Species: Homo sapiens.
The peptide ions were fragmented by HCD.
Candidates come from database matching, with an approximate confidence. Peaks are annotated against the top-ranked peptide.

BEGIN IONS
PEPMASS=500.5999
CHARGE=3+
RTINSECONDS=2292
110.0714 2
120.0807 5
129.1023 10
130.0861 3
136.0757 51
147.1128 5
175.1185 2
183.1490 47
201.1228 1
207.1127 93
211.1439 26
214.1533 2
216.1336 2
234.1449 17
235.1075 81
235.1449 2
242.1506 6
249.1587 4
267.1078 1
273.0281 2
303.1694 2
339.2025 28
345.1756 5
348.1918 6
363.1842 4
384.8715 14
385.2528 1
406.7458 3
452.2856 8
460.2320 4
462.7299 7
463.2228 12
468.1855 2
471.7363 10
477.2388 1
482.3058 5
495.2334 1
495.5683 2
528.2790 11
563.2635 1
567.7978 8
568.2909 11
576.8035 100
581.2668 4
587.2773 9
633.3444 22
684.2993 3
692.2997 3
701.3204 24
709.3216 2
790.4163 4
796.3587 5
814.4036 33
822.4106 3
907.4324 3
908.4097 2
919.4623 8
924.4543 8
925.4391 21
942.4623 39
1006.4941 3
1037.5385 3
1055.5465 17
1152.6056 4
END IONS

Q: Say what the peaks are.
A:
147.1128,y1 +K
234.1449,y2 +S
363.1842,y3 +E
587.2773,y5 +SH
701.3204,y6 +N
814.4036,y7 +I
942.4623,y8 +Q
471.7363,y8^2
1055.5465,y9 +L
528.2790,y9^2
1152.6056,y10 +P
576.8035,y10^2
384.8715,y10^3
633.3444,y11^2 +I
235.1075,b2 +AY
348.1918,b3 +I
129.1023,y1-H2O
130.0861,y1-NH3
216.1336,y2-H2O
345.1756,y3-H2O
684.2993,y6-NH3
924.4543,y8-H2O
925.4391,y8-NH3
462.7299,y8-H2O^2
463.2228,y8-NH3^2
1037.5385,y9-H2O
567.7978,y10-H2O^2
568.2909,y10-NH3^2
207.1127,a2
183.1490,int. IP-CO
211.1439,int. IP
214.1533,int. LQ-CO
242.1506,int. LQ
267.1078,int. HE
339.2025,int. PLQ
452.2856,int. IPLQ
468.1855,int. NSHE
110.0714,imm(H)
136.0757,imm(Y)

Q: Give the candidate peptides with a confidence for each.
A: AYIPLQINSHESK [99%]